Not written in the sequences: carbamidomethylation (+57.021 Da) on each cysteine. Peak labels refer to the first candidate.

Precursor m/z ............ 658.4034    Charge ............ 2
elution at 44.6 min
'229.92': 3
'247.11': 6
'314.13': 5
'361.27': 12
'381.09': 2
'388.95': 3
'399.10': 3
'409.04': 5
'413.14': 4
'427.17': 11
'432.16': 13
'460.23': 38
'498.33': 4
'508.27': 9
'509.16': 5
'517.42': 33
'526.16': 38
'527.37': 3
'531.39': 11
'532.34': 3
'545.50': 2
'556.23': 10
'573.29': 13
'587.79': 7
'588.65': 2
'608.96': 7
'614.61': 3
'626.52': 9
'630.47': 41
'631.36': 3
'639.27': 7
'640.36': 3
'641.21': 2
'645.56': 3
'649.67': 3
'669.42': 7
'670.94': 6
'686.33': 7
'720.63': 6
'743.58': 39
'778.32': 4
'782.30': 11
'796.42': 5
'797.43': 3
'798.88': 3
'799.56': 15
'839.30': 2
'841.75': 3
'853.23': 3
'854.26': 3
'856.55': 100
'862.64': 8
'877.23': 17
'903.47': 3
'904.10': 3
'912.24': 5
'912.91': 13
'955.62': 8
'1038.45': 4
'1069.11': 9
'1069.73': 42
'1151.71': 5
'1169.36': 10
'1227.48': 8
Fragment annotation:
y5+ 517.42
y6+ +L 630.47
y7+ +L 743.58
y9+ +VI 955.62
y10+ +N 1069.73
y11++ +M[+15.9949] 608.96
b2+ +VM[+15.9949] 247.11
b3+ +N 361.27
b5+ +VI 573.29
b6+ +L 686.33
b7+ +L 799.56
b5-NH3+ 556.23
b6-NH3+ 669.42
b7-NH3+ 782.30
b11-H2O+ 1151.71
a4+ 432.16
b4+ or y4+ 460.23
y8+ or b8+ 856.55
y6+ 13C 631.36
Putative peptide: VM[+15.9949]NVILLGSIIK (prob. 0.99)
Chemical formula: C60H110N14O16S | Precursor mass error: -1.7 ppm | Intensity explained: 61% | Bonds covered: 6 of 11 | Measured neutral mass: 1314.792 Da | Order not fixed by the main ion series: V4-I5, G8-K12

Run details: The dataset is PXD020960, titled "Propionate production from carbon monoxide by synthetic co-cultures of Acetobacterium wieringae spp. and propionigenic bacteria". The study's record names Acetobacterium wieringae and Anaerotignum neopropionicum DSM 3847. Proteolysis: trypsin. The peptide ions were fragmented by CID; the mass spectrometer was LTQ Orbitrap. Fragments were measured at unit resolution, so match them within 0.5 m/z.